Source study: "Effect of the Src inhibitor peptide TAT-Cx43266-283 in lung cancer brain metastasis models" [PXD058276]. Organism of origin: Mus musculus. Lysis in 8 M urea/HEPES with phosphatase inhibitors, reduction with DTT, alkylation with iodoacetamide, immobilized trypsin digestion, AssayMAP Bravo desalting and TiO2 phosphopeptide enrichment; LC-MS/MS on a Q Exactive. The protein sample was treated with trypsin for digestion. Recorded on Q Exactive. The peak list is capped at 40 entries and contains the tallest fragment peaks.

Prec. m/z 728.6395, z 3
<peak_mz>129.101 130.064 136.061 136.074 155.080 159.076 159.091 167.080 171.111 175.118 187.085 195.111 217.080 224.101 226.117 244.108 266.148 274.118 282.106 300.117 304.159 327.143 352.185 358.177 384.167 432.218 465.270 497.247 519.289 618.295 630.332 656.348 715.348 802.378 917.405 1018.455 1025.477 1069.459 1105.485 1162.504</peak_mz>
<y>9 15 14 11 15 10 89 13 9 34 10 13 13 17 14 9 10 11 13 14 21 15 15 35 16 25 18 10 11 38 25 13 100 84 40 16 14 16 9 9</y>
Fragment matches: 175.118 y1, 304.159 y2, 432.218 y3, 618.295 y4, 715.348 y5, 358.177 y5 2+, 802.378 y6, 917.405 y7, 1018.455 y8, 1105.485 y9, 1162.504 y10, 159.076 b2, 327.143 b3-H2O, 384.167 b4-H2O, 497.247 b5-H2O, 155.080 PG internal, 171.111 GL internal, 217.080 TD internal, 244.108 WG internal, 274.118 SW internal, 282.106 DSP-H2O internal, 300.117 DSP internal, 159.091 Imm-W
Possible sequences:
1) ASWGLQDS(+79.97)PGSTDSPWQER | high, 85%
2) AS(+79.97)WGLQDSPGSTDSPWQER | very low, 15%
Positional isomers that this scan does not fully resolve.
Calculated mass: 2182.8957 Da
Matched intensity: 73%
Source protein: Inner centromere protein (Incenp, Q9WU62)
Protein's organism: Mus musculus